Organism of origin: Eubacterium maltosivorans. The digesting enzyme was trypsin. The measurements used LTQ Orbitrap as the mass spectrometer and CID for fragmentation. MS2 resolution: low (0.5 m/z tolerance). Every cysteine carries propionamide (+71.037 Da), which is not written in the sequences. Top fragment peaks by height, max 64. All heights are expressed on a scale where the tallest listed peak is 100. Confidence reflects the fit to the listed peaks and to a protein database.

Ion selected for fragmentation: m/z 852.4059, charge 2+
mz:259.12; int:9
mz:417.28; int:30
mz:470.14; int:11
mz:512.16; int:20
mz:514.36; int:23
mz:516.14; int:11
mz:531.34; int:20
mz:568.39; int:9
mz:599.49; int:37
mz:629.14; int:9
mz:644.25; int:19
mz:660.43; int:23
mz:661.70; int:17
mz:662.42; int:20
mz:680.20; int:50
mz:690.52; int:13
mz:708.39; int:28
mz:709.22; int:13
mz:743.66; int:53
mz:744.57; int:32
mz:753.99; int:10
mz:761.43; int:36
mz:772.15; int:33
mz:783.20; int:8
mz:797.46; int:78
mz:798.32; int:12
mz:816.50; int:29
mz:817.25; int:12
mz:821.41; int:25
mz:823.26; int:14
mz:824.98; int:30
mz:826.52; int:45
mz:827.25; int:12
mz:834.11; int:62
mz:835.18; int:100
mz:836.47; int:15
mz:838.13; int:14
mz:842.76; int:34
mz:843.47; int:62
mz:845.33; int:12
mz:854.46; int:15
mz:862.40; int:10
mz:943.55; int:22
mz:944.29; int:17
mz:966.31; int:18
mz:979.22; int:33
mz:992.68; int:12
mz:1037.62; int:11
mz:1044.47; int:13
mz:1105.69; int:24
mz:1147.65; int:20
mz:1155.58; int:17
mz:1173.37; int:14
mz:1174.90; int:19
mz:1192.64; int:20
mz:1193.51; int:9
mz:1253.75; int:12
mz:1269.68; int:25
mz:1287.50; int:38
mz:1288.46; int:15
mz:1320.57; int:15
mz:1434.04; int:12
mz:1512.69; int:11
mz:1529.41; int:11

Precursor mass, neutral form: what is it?
That works out to 1702.797 Da: (m/z − 1.00728) × 2.

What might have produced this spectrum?
AAQIQSNETTENGGQR
Match confidence: good

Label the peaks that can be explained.
m/z 843.47: prec-H2O^2+
m/z 599.49: b6
m/z 761.43: y7
m/z 417.28: y4
m/z 1269.68: b12-H2O
m/z 1105.69: y10
m/z 514.36: y5-NH3
m/z 660.43: y6
m/z 943.55: b9
m/z 1192.64: y11
m/z 531.34: y5
m/z 1155.58: b11-H2O
m/z 1320.57: y12
m/z 1044.47: b10
m/z 817.25: y15^2+
m/z 1512.69: b15-NH3
m/z 862.40: y8
m/z 1193.51: y11 13C

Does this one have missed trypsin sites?
None were missed.